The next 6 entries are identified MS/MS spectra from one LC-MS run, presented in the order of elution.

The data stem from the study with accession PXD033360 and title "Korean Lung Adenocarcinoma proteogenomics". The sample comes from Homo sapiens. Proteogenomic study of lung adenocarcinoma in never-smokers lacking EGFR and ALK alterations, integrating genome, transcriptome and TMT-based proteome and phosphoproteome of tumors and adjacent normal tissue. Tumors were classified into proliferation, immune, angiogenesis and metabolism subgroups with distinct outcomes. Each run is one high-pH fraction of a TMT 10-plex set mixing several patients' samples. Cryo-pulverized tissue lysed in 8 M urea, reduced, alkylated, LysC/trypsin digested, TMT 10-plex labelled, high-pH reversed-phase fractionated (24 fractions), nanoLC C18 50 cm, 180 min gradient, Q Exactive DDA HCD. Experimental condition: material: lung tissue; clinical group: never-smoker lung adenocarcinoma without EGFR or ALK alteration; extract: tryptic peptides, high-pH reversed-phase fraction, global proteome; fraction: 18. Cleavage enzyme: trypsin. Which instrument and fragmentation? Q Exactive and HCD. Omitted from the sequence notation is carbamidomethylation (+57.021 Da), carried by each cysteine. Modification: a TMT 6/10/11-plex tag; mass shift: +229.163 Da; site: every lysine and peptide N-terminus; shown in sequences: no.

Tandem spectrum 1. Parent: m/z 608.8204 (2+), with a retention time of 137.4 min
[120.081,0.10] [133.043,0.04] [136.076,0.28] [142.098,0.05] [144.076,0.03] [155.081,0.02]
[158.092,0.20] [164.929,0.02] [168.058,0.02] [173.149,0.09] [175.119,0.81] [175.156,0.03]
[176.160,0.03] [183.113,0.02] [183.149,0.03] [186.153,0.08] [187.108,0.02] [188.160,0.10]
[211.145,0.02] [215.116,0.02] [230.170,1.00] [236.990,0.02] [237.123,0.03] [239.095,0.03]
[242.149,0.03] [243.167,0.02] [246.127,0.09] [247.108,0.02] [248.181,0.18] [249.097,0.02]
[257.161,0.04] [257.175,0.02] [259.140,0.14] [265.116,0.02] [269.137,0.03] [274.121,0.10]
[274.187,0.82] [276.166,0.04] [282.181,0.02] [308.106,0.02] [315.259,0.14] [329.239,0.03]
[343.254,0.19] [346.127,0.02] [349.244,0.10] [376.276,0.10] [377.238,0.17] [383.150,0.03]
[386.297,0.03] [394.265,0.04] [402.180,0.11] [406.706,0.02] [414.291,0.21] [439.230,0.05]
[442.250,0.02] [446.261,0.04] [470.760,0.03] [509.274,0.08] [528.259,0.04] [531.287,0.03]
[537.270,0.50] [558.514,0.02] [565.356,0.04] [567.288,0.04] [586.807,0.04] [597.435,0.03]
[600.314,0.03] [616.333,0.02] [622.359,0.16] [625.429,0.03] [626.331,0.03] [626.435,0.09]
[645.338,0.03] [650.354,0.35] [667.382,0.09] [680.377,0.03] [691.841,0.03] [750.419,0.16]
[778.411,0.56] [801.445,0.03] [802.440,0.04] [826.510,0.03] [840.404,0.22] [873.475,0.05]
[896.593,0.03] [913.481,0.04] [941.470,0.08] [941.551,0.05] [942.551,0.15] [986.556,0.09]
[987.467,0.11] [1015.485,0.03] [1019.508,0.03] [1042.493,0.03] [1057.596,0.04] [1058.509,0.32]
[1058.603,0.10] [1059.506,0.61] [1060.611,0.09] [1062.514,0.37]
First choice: FCLQYTR
How sure: confident, 99%
Precursor mass error: -0.9 ppm; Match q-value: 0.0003
Matched peaks: 175.119 = y1, 276.166 = y2, 439.230 = y3, 567.288 = y4, 680.377 = y5, 840.404 = y6, 377.238 = b1, 537.270 = b2, 650.354 = b3, 778.411 = b4, 941.470 = b5, 158.092 = y1-17, 259.140 = y2-17, 349.244 = a1, 509.274 = a2, 622.359 = a3, 750.419 = a4, 913.481 = a5, 600.314 = p-17^2, 402.180 = int. CLQ, 120.081 = Imm-F, 133.043 = Imm-C(cam), 136.076 = Imm-Y, 230.170 = cleaved tag

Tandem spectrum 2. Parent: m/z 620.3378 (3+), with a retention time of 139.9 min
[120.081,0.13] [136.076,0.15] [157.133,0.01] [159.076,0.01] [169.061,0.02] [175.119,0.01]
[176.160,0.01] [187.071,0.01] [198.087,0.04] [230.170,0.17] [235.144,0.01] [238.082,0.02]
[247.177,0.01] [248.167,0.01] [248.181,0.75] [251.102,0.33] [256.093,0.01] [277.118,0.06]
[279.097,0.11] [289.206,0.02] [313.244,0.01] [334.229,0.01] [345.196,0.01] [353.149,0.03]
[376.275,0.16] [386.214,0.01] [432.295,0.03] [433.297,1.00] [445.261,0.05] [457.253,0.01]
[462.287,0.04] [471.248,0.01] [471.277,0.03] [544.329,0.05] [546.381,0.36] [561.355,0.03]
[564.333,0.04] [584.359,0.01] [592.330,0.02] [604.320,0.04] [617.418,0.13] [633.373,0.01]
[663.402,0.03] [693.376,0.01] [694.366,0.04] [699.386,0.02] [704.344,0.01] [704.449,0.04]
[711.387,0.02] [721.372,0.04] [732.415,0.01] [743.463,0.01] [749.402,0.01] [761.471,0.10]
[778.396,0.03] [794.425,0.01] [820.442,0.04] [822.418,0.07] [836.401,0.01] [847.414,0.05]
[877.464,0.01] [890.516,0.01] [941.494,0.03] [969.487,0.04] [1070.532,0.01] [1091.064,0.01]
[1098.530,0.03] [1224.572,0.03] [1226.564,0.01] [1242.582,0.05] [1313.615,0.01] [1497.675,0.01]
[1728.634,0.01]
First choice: DYVSQFEGSALGK
How sure: confident, 99%
Precursor mass error: +2.0 ppm; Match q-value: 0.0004
Matched peaks: 376.275 = y1, 433.297 = y2, 546.381 = y3, 617.418 = y4, 704.449 = y5, 761.471 = y6, 890.516 = y7, 345.196 = b1, 694.366 = b4, 822.418 = b5, 969.487 = b6, 1098.530 = b7, 1242.582 = b9, 1313.615 = b10, 743.463 = y6-18, 1224.572 = b9-18, 794.425 = a5, 941.494 = a6, 1070.532 = a7, 159.076 = int. SA, 169.061 = int. EG-18, 187.071 = int. EG, 277.118 = int. FE, 120.081 = Imm-F, 136.076 = Imm-Y, 230.170 = cleaved tag

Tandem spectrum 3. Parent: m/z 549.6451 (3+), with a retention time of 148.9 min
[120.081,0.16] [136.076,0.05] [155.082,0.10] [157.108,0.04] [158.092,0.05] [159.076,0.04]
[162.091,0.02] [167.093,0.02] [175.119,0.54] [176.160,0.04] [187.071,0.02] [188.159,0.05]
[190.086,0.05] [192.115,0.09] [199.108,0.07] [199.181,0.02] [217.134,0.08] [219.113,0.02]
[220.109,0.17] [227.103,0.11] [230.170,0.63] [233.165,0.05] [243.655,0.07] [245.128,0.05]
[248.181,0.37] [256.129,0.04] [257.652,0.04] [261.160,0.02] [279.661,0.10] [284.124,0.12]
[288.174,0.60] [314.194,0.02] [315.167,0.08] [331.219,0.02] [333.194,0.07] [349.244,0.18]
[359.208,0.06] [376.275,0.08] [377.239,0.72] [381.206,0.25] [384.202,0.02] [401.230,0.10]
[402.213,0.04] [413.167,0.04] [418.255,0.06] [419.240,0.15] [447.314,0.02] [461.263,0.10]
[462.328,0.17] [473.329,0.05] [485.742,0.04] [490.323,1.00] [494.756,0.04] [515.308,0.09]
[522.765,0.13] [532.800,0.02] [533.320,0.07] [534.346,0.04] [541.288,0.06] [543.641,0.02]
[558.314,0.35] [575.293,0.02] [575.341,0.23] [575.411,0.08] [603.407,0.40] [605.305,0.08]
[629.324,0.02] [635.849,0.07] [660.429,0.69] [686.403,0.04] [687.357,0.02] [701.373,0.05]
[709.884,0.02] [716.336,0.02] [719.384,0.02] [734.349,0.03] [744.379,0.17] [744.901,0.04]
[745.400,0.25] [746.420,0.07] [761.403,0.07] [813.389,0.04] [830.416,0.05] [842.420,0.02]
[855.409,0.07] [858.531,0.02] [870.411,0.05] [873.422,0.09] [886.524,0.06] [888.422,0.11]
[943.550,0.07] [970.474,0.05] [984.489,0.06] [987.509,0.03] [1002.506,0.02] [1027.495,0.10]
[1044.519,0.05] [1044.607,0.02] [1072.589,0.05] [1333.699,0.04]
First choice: FLIGPEGEPFRR
How sure: confident, 99%
Precursor mass error: -0.5 ppm; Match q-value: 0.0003
Matched peaks: 175.119 = y1, 331.219 = y2, 575.341 = y4, 288.174 = y4^2, 761.403 = y6, 381.206 = y6^2, 987.509 = y8, 1044.519 = y9, 522.765 = y9^2, 635.849 = y11^2, 377.239 = b1, 490.323 = b2, 603.407 = b3, 660.429 = b4, 886.524 = b6, 943.550 = b7, 1072.589 = b8, 157.108 = y1-18, 158.092 = y1-17, 314.194 = y2-17, 461.263 = y3-17, 558.314 = y4-17, 279.661 = y4-17^2, 687.357 = y5-17, 744.379 = y6-17, 873.422 = y7-17, 970.474 = y8-17, 485.742 = y8-17^2, 1027.495 = y9-17, 349.244 = a1, 462.328 = a2, 575.411 = a3, 858.531 = a6, 543.641 = p-18^3, 155.082 = int. GP, 159.076 = int. EG-28, 187.071 = int. EG, 199.108 = int. PE-28, 217.134 = int. PF-28, 227.103 = int. PE, 245.128 = int. PF, 284.124 = int. GPE, 401.230 = int. PFR, 413.167 = int. PEGE, 120.081 = Imm-F, 230.170 = cleaved tag

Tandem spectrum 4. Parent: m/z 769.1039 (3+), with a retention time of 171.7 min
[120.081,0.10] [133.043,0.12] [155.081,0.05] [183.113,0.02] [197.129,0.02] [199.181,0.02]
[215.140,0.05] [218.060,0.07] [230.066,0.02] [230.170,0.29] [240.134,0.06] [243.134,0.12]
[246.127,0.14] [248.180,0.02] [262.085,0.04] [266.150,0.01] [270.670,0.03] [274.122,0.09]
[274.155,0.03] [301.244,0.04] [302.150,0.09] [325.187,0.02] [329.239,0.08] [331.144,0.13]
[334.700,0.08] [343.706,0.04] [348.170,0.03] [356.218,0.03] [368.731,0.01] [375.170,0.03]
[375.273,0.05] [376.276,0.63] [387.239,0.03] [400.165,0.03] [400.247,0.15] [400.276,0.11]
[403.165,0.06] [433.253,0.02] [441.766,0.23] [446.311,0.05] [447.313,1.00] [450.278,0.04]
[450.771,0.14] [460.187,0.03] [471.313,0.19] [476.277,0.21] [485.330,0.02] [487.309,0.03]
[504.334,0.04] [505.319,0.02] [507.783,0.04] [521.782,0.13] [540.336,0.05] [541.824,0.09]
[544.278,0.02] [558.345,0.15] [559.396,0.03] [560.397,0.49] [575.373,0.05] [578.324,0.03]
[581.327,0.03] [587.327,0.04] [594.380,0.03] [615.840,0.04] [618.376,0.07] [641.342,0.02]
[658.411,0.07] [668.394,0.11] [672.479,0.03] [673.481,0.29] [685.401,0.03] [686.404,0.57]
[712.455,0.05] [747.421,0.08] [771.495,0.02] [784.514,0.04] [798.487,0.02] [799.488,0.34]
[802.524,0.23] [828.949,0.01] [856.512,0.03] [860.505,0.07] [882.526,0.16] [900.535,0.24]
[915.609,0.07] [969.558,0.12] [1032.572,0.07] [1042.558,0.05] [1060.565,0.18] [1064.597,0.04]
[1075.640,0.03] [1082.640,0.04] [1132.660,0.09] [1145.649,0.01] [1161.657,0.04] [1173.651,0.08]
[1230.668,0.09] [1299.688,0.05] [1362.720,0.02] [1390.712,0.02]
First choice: VAASQLTCLGCLELIAK
How sure: confident, 99%
Precursor mass error: -2.3 ppm; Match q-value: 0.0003
Matched peaks: 376.276 = y1, 447.313 = y2, 560.397 = y3, 673.481 = y4, 802.524 = y5, 915.609 = y6, 1075.640 = y7, 1132.660 = y8, 329.239 = b1, 400.276 = b2, 471.313 = b3, 558.345 = b4, 686.404 = b5, 799.488 = b6, 900.535 = b7, 1060.565 = b8, 1173.651 = b9, 1230.668 = b10, 1390.712 = b11, 784.514 = y5-18, 540.336 = b4-18, 668.394 = b5-18, 882.526 = b7-18, 1042.558 = b8-18, 301.244 = a1, 658.411 = a5, 771.495 = a6, 1032.572 = a8, 1145.649 = a9, 197.129 = int. LT-18, 215.140 = int. LT, 218.060 = int. GC, 243.134 = int. LE, 246.127 = int. CL-28, 262.085 = int. TC, 274.122 = int. CL, 331.144 = int. CLG, 356.218 = int. LEL, 375.170 = int. LTC, 403.165 = int. CLE, 460.187 = int. GCLE, 133.043 = Imm-C(cam), 230.170 = cleaved tag

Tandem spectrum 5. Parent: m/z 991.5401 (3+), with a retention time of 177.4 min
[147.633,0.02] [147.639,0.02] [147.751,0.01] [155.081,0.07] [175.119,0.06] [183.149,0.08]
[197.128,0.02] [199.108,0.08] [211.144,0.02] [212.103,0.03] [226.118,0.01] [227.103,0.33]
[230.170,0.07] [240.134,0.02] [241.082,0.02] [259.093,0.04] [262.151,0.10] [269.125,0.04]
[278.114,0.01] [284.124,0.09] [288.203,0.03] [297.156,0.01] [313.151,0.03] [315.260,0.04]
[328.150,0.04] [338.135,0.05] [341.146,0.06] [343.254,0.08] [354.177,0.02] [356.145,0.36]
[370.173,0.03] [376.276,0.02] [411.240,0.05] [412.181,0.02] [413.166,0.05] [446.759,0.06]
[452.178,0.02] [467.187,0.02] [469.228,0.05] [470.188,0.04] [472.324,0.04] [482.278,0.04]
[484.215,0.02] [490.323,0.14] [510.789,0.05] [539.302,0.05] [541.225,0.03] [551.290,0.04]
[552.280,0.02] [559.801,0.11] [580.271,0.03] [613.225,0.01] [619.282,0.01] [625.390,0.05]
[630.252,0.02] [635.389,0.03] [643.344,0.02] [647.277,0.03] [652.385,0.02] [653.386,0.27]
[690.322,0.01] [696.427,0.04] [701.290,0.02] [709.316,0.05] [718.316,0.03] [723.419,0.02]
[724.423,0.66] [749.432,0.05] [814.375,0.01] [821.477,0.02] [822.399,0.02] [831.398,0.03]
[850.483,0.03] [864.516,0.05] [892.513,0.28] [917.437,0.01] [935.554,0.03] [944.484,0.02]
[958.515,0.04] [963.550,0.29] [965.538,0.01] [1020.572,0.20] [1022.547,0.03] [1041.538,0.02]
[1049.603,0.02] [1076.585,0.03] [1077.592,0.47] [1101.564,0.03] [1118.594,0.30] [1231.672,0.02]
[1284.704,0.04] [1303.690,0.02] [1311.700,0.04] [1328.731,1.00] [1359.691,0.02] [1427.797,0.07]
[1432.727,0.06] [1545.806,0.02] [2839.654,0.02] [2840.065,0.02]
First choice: LFYAPAAGGPEELVPIPGNTNYAILR
How sure: confident, 99%
Precursor mass error: -0.9 ppm; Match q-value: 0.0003
Matched peaks: 175.119 = y1, 288.203 = y2, 472.324 = y4, 635.389 = y5, 749.432 = y6, 850.483 = y7, 1118.594 = y10, 559.801 = y10^2, 1231.672 = y11, 1328.731 = y12, 1427.797 = y13, 343.254 = b1, 490.323 = b2, 653.386 = b3, 724.423 = b4, 821.477 = b5, 892.513 = b6, 963.550 = b7, 1020.572 = b8, 1077.592 = b9, 1303.690 = b11, 1432.727 = b12, 1545.806 = b13, 1101.564 = y10-17, 551.290 = y10-17^2, 1311.700 = y12-17, 315.260 = a1, 625.390 = a3, 696.427 = a4, 864.516 = a6, 935.554 = a7, 1049.603 = a9, 155.081 = int. GP, 183.149 = int. PI-28, 197.128 = int. VP, 199.108 = int. PE-28, 211.144 = int. PI, 212.103 = int. GGP, 227.103 = int. PE, 240.134 = int. APA, 241.082 = int. EE-18, 259.093 = int. EE, 269.125 = int. PGN, 278.114 = int. NY, 284.124 = int. GPE, 297.156 = int. PAAG, 338.135 = int. PEE-18, 341.146 = int. GGPE, 354.177 = int. PAAGG, 356.145 = int. PEE, 370.173 = int. PGNT, 413.166 = int. GPEE, 469.228 = int. PEEL, 484.215 = int. PGNTN, 647.277 = int. PGNTNY, 230.170 = cleaved tag

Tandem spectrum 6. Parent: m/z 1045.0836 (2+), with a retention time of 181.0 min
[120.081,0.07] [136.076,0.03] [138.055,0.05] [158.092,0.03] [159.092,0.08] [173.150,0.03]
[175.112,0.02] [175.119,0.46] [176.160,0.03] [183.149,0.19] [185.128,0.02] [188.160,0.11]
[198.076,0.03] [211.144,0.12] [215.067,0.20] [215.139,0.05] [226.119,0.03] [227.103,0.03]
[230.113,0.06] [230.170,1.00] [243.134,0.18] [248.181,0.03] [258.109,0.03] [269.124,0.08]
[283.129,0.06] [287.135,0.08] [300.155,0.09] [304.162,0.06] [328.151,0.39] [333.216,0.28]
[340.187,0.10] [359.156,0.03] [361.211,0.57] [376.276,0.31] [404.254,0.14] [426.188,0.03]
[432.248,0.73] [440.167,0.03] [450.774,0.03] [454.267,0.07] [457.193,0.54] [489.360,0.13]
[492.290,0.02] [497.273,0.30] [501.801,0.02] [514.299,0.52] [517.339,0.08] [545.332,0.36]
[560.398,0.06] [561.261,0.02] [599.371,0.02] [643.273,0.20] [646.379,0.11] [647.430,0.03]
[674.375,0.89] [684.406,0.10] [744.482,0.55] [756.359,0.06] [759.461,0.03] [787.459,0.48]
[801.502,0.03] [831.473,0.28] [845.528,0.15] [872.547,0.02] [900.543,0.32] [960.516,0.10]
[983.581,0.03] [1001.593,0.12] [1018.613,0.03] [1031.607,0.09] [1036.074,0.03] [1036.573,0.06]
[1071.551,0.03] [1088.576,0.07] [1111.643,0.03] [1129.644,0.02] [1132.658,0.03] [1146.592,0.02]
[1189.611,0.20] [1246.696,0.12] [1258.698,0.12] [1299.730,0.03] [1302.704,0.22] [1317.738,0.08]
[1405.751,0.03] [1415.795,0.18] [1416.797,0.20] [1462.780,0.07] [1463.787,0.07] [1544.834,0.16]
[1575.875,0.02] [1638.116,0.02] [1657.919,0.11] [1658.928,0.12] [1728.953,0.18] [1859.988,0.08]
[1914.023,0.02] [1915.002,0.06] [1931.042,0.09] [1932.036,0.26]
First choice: MALELLTQEFGIPIER
How sure: confident, 99%
Precursor mass error: +1.6 ppm; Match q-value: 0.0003
Matched peaks: 175.119 = y1, 304.162 = y2, 514.299 = y4, 684.406 = y6, 831.473 = y7, 960.516 = y8, 1088.576 = y9, 1302.704 = y11, 1415.795 = y12, 1544.834 = y13, 1657.919 = y14, 1728.953 = y15, 361.211 = b1, 432.248 = b2, 545.332 = b3, 674.375 = b4, 787.459 = b5, 900.543 = b6, 1001.593 = b7, 1129.644 = b8, 1258.698 = b9, 1405.751 = b10, 1462.780 = b11, 1575.875 = b12, 158.092 = y1-17, 287.135 = y2-17, 497.273 = y4-17, 1071.551 = y9-17, 983.581 = b7-18, 1111.643 = b8-18, 333.216 = a1, 404.254 = a2, 517.339 = a3, 646.379 = a4, 759.461 = a5, 872.547 = a6, 1036.074 = p-18^2, 1036.573 = p-17^2, 183.149 = int. IP-28, 185.128 = int. AL, 211.144 = int. IP, 215.139 = int. LT, 230.113 = int. TQ, 243.134 = int. LE, 258.109 = int. QE, 340.187 = int. PIE, 359.156 = int. TQE, 120.081 = Imm-F, 230.170 = cleaved tag, 1416.797 = y12 isotope, 1463.787 = b11 isotope, 1658.928 = y14 isotope